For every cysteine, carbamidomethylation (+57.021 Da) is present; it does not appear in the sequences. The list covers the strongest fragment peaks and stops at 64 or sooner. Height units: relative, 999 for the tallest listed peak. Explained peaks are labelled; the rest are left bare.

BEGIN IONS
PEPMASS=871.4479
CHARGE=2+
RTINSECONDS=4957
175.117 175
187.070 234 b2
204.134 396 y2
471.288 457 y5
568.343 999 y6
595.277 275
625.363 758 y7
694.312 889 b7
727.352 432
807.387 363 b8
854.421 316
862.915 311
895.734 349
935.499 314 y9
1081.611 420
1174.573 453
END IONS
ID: GEALDHAIFYGPPGLGK
ID confidence: probable
Modifications: none; Formula: C81H120N20O23; Precursor mass error: -1.3 ppm; Matched intensity: 62%; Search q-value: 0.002; Residues the ladder does not order: G1-E2, A3-A7, F9-Y10, P13-L15, G16-K17

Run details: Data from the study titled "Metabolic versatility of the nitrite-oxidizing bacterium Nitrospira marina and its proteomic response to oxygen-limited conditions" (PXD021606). The sample under study is from Nitrospira marina Nb-295. The sample: strain: Nb-295; material: cells. Proteins were digested with trypsin. Measured on Q Exactive.